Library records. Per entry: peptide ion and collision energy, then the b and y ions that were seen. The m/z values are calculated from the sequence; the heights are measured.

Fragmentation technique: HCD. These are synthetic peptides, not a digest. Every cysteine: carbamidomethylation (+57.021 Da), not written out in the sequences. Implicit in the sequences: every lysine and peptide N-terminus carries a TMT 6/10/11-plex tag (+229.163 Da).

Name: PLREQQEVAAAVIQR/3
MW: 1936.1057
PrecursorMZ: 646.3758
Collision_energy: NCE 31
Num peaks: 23
175.119 649 y1
298.708 100 b3^2+
363.229 50 b4^2+
416.262 100 y3
427.258 150 b5^2+
440.307 50 b2
491.288 150 b6^2+
515.330 150 y4
555.809 649 b7^2+
586.367 450 y5
605.343 500 b8^2+
640.862 549 b9^2+
657.404 699 y6
676.380 749 b10^2+
711.899 999 b11^2+
725.451 50 b4
728.441 699 y7
761.433 799 b12^2+
817.975 250 b13^2+
827.510 350 y8
882.004 549 b14^2+
956.552 200 y9
1084.611 50 y10

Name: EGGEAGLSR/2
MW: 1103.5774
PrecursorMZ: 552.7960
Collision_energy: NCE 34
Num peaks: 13
175.119 999 y1
262.151 140 y2
359.213 509 b1
416.234 80 b2
473.256 70 b3
503.294 889 y5
602.298 859 b4
673.335 230 b5
689.358 70 y7
730.357 879 b6
746.379 639 y8
843.441 589 b7
930.473 370 b8

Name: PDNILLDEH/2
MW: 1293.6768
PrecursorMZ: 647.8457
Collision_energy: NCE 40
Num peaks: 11
156.077 999 y1
285.119 100 y2
400.146 80 y3
442.250 320 b2
513.230 40 y4
556.293 559 b3
626.314 20 y5
669.377 519 b4
782.461 340 b5
895.545 70 b6
1010.572 280 b7

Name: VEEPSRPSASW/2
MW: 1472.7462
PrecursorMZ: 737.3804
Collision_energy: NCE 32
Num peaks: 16
205.097 270 y1
292.129 190 y2
329.239 410 b1
458.281 350 b2
464.258 330 b6^2+
547.251 210 y5
587.324 999 b3
591.819 80 b9^2+
635.335 320 b10^2+
684.377 60 b4
703.352 60 y6
771.409 190 b5
887.437 919 y8
927.510 100 b6
1016.480 380 y9
1145.522 609 y10

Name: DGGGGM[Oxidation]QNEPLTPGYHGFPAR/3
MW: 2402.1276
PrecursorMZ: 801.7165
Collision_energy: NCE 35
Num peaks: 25
175.119 390 y1
342.682 230 y6^2+
343.209 190 y3
345.197 300 b1
402.219 40 b2
424.214 60 y7^2+
452.725 80 y8^2+
459.240 100 b3
490.277 90 y4
501.251 320 y9^2+
516.262 210 b4
547.299 440 y5
551.775 90 y10^2+
573.283 969 b5
684.358 220 y6
720.318 430 b6
847.421 60 y7
848.377 130 b7
904.442 140 y8
962.420 90 b8
1001.495 999 y9
1091.463 160 b9
1102.543 200 y10
1215.627 100 y11
1312.680 420 y12

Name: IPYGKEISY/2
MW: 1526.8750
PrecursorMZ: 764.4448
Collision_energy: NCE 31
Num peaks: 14
269.113 10 y2
343.254 709 b1
440.307 10 b2
509.328 20 b5^2+
573.850 150 b6^2+
593.321 150 y8^2+
603.370 20 b3
630.392 130 b7^2+
660.392 10 b4
673.908 90 b8^2+
868.498 20 y5
925.519 90 y6
1088.583 50 y7
1185.635 999 y8

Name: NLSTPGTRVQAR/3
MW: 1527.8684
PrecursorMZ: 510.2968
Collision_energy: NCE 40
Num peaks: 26
175.119 931 y1
246.156 136 y2
315.196 23 y5^2+
344.213 999 b1
365.720 57 y6^2+
374.215 159 y3
394.230 23 y7^2+
442.757 340 y8^2+
457.297 851 b2
473.283 375 y4
493.281 91 y9^2+
528.804 159 b8^2+
536.797 182 y10^2+
544.329 919 b3
578.338 34 b9^2+
593.339 182 y11^2+
629.384 68 y5
642.367 227 b10^2+
645.377 522 b4
677.886 159 b11^2+
787.453 23 y7
799.451 68 b6
884.506 125 y8
900.499 45 b7
985.554 45 y9
1072.586 45 y10

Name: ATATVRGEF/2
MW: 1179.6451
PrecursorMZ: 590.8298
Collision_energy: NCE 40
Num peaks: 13
166.086 300 y1
301.207 340 b1
402.255 270 b2
415.258 290 b6^2+
443.769 70 b7^2+
473.292 450 b3
508.290 160 b8^2+
574.340 999 b4
607.320 70 y5
673.408 310 b5
708.367 80 y6
779.405 150 y7
880.452 320 y8

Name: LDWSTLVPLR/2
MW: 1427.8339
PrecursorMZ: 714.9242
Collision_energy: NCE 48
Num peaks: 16
175.119 959 y1
288.203 40 y2
343.254 260 b1
385.256 440 y3
458.281 999 b2
484.324 90 y4
597.408 50 y5
644.361 220 b3
698.456 40 y6
731.393 320 b4
785.488 50 y7
832.440 320 b5
945.524 80 b6
971.567 230 y8
1044.593 10 b7
1086.594 40 y9

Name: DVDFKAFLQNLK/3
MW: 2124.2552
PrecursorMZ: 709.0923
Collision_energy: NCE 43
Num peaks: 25
345.197 619 b1
376.276 619 y1
444.266 150 b2
489.360 300 y2
532.313 350 b5^2+
559.292 999 b3
567.832 410 b6^2+
603.403 410 y3
641.366 569 b7^2+
697.908 220 b8^2+
706.361 100 b4
710.458 80 y8^2+
731.461 310 y4
761.937 200 b9^2+
783.992 260 y9^2+
818.959 260 b10^2+
841.506 40 y10^2+
844.545 220 y5
875.501 30 b11^2+
891.040 70 y11^2+
991.614 160 y6
1062.651 130 y7
1134.656 40 b6
1281.724 30 b7
1394.808 30 b8

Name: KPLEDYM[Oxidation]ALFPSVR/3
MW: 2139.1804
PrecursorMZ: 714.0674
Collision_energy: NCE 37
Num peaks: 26
175.119 200 y1
229.640 10 y4^2+
274.187 30 y2
294.218 200 b1^2+
342.744 20 b2^2+
361.219 10 y3
399.286 90 b3^2+
458.272 240 y4
463.807 150 b4^2+
521.321 999 b5^2+
587.428 200 b1
602.853 290 b6^2+
605.341 180 y5
676.370 160 b7^2+
711.889 160 b8^2+
718.425 140 y6
768.431 70 b9^2+
789.462 200 y7
797.565 10 b3
841.965 10 b10^2+
926.608 20 b4
936.497 20 y8
1041.635 50 b5
1099.560 30 y9
1204.698 20 b6
1553.767 10 y13

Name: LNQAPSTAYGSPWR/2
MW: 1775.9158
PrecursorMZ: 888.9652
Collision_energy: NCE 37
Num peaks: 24
175.119 519 y1
343.254 629 b1
361.198 20 y2
457.297 619 b2
458.251 240 y3
545.283 70 y4
585.356 999 b3
602.305 110 y5
656.393 839 b4
753.446 20 b5
765.368 140 y6
836.405 140 y7
840.478 80 b6
937.453 100 y8
941.525 150 b7
1012.562 190 b8
1024.485 80 y9
1121.537 929 y10
1192.575 380 y11
1232.647 90 b10
1319.679 110 b11
1320.633 180 y12
1434.676 370 y13
1602.811 100 b13

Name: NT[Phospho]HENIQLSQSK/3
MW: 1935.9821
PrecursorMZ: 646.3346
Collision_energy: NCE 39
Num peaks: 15
331.647 120 b3^2+
344.213 70 b1
376.276 440 y1
396.168 220 b4^2+
453.189 999 b5^2+
463.308 589 y2
509.731 290 b6^2+
573.761 180 b7^2+
591.366 270 y3
678.398 699 y4
791.329 50 b4
791.482 330 y5
905.372 40 b5
919.541 130 y6
1018.456 30 b6

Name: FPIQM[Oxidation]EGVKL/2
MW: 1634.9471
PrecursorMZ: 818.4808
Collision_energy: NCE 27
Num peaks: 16
377.239 999 b1
474.291 20 b2
489.360 120 y2
525.297 30 y7^2+
587.375 80 b3
630.365 400 y9^2+
645.450 130 y4
715.434 60 b4
752.934 250 b9^2+
774.492 50 y5
862.469 20 b5
921.528 40 y6
991.512 30 b6
1049.586 40 y7
1147.602 30 b8
1259.723 260 y9